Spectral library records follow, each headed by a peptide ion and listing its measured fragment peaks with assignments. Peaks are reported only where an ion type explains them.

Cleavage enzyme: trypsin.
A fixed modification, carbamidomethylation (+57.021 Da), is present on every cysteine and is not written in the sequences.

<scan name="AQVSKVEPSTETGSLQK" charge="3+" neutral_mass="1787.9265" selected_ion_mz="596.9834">
<data>
  <Peak MZ="129.102" intensity="100" ann="y1-H2O"/>
  <Peak MZ="130.087" intensity="19" ann="y1-NH3"/>
  <Peak MZ="147.113" intensity="30" ann="y1"/>
  <Peak MZ="183.076" intensity="36" ann="b2-NH3"/>
  <Peak MZ="187.108" intensity="7" ann="int VS"/>
  <Peak MZ="200.103" intensity="66" ann="b2"/>
  <Peak MZ="216.134" intensity="11" ann="int SK"/>
  <Peak MZ="299.172" intensity="10" ann="b3"/>
  <Peak MZ="414.271" intensity="8" ann="int VSKV"/>
  <Peak MZ="524.268" intensity="14" ann="y10²⁺"/>
  <Peak MZ="532.308" intensity="21" ann="y5"/>
  <Peak MZ="633.355" intensity="22" ann="y6"/>
  <Peak MZ="742.408" intensity="16" ann="b7"/>
  <Peak MZ="745.883" intensity="12" ann="y14²⁺"/>
  <Peak MZ="762.403" intensity="17" ann="y7"/>
  <Peak MZ="795.426" intensity="15" ann="y15²⁺"/>
  <Peak MZ="863.440" intensity="15" ann="y8"/>
  <Peak MZ="950.465" intensity="12" ann="y9"/>
  <Peak MZ="1047.527" intensity="37" ann="y10"/>
  <Peak MZ="1176.570" intensity="12" ann="y11"/>
</data>
</scan>
Estimated probability: 0.99

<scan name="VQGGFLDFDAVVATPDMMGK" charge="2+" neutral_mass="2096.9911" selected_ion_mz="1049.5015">
<data>
  <Peak MZ="147.112" intensity="18" ann="y1"/>
  <Peak MZ="204.134" intensity="13" ann="y2"/>
  <Peak MZ="211.108" intensity="11" ann="b2-NH3"/>
  <Peak MZ="228.134" intensity="39" ann="b2"/>
  <Peak MZ="262.118" intensity="14" ann="int GGF"/>
  <Peak MZ="285.156" intensity="11" ann="b3"/>
  <Peak MZ="335.174" intensity="12" ann="y3"/>
  <Peak MZ="466.215" intensity="19" ann="y4"/>
  <Peak MZ="678.293" intensity="100" ann="y6"/>
  <Peak MZ="779.340" intensity="41" ann="y7"/>
  <Peak MZ="850.378" intensity="50" ann="y8"/>
  <Peak MZ="949.447" intensity="57" ann="y9"/>
  <Peak MZ="1119.556" intensity="24" ann="y11"/>
  <Peak MZ="1234.582" intensity="25" ann="y12"/>
  <Peak MZ="1381.653" intensity="21" ann="y13"/>
  <Peak MZ="1496.671" intensity="26" ann="y14"/>
  <Peak MZ="1609.754" intensity="19" ann="y15"/>
  <Peak MZ="1870.869" intensity="13" ann="y18"/>
</data>
</scan>
Estimated probability: 0.99

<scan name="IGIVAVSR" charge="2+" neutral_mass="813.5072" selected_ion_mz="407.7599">
<data>
  <Peak MZ="72.081" intensity="26" ann="Imm-V"/>
  <Peak MZ="86.097" intensity="100" ann="Imm-L/I"/>
  <Peak MZ="143.118" intensity="20" ann="a2"/>
  <Peak MZ="171.112" intensity="14" ann="b2"/>
  <Peak MZ="175.119" intensity="5" ann="y1"/>
  <Peak MZ="185.165" intensity="8" ann="int IV-CO"/>
  <Peak MZ="213.160" intensity="3" ann="int IV"/>
  <Peak MZ="262.151" intensity="2" ann="y2"/>
  <Peak MZ="284.196" intensity="7" ann="b3"/>
  <Peak MZ="361.217" intensity="5" ann="y3"/>
  <Peak MZ="432.256" intensity="21" ann="y4"/>
  <Peak MZ="531.324" intensity="23" ann="y5"/>
  <Peak MZ="701.426" intensity="8" ann="y7"/>
</data>
</scan>
Estimated probability: 0.99

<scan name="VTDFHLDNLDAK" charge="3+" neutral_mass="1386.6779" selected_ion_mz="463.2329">
<data>
  <Peak MZ="110.072" intensity="32" ann="Imm-H"/>
  <Peak MZ="120.081" intensity="100" ann="Imm-F"/>
  <Peak MZ="129.102" intensity="73" ann="y1-H2O"/>
  <Peak MZ="130.086" intensity="23" ann="y1-NH3"/>
  <Peak MZ="147.113" intensity="52" ann="y1"/>
  <Peak MZ="173.128" intensity="30" ann="a2"/>
  <Peak MZ="200.139" intensity="14" ann="y2-H2O"/>
  <Peak MZ="201.123" intensity="25" ann="b2"/>
  <Peak MZ="218.150" intensity="58" ann="y2"/>
  <Peak MZ="400.162" intensity="12" ann="int DFH"/>
  <Peak MZ="501.207" intensity="13" ann="int TDFH"/>
  <Peak MZ="536.774" intensity="16" ann="y9²⁺"/>
  <Peak MZ="594.291" intensity="14" ann="y10²⁺"/>
  <Peak MZ="644.811" intensity="33" ann="y11²⁺"/>
  <Peak MZ="675.333" intensity="20" ann="y6"/>
  <Peak MZ="788.414" intensity="28" ann="y7"/>
</data>
</scan>
Estimated probability: 0.99

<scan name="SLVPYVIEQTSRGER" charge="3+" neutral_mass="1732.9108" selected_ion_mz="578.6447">
<data>
  <Peak MZ="136.076" intensity="9" ann="Imm-Y"/>
  <Peak MZ="173.128" intensity="30" ann="a2"/>
  <Peak MZ="175.119" intensity="8" ann="y1"/>
  <Peak MZ="185.165" intensity="6" ann="int LV-CO"/>
  <Peak MZ="201.123" intensity="37" ann="b2"/>
  <Peak MZ="213.160" intensity="4" ann="int LV"/>
  <Peak MZ="233.128" intensity="9" ann="int PY-CO"/>
  <Peak MZ="261.123" intensity="9" ann="int PY"/>
  <Peak MZ="300.192" intensity="4" ann="b3"/>
  <Peak MZ="360.192" intensity="4" ann="int VPY"/>
  <Peak MZ="417.212" intensity="3" ann="y7²⁺"/>
  <Peak MZ="478.916" intensity="13" ann="y12³⁺"/>
  <Peak MZ="481.736" intensity="2" ann="y8²⁺"/>
  <Peak MZ="538.278" intensity="12" ann="y9²⁺"/>
  <Peak MZ="587.813" intensity="20" ann="y10²⁺"/>
  <Peak MZ="669.344" intensity="20" ann="y11²⁺"/>
  <Peak MZ="708.866" intensity="3" ann="y12-H2O²⁺"/>
  <Peak MZ="709.361" intensity="5" ann="y12-NH3²⁺"/>
  <Peak MZ="717.870" intensity="100" ann="y12²⁺"/>
  <Peak MZ="767.404" intensity="13" ann="y13²⁺"/>
  <Peak MZ="1058.520" intensity="2" ann="y9-NH3"/>
</data>
</scan>
Estimated probability: 0.99